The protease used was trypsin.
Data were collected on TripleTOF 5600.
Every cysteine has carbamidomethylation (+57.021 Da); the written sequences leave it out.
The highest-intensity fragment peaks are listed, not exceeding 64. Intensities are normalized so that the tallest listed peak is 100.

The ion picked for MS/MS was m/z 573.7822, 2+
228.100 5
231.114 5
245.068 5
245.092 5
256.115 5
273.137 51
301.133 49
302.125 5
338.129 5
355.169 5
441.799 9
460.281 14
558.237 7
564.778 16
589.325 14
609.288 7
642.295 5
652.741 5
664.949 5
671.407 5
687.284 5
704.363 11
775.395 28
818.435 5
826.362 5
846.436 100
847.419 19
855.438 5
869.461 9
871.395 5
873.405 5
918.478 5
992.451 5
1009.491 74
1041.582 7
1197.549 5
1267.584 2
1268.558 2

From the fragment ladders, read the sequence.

The precursor appears at m/z 573.7822 with charge 2+; its neutral mass is 1145.550 Da.

The y ions, taken from the C-terminus, build up from water plus a proton (19.018):
y 460.281: +441.263 = a gap of unknown composition
y 589.325: +129.044 = E
y 704.363: +115.038 = D
y 775.395: +71.032 = A
y 846.436: +71.041 = A
y 1009.491: +163.055 = Y
The whole peptide (MH+) lies 137.07 above the last y ion, matching H

b ladder (N-terminus first), start = proton (1.007):
b2 301.133: +300.126 = perhaps H + Y, or N + W (order unknown)
b 558.237: +257.104 = perhaps A + W, or E + Q (order unknown)
b 687.284: +129.047 = E
Whole peptide (MH+, less water) minus the last b ion: 441.26 = a gap of unknown composition

From these steps alone: HYAADE{441.263}.

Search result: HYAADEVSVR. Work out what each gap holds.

Gap 441.263 -> VSVR (441.270)
Total: 1145.547 Da calculated, 1145.550 Da from the precursor.

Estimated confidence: secure
Assignments:
m/z 460.281: y4
m/z 589.325: y5
m/z 704.363: y6
m/z 775.395: y7
m/z 846.436: y8
m/z 1009.491: y9
m/z 301.133: b2
m/z 558.237: b5
m/z 687.284: b6
m/z 992.451: y9-NH3
m/z 273.137: a2
m/z 564.778: p-H2O²⁺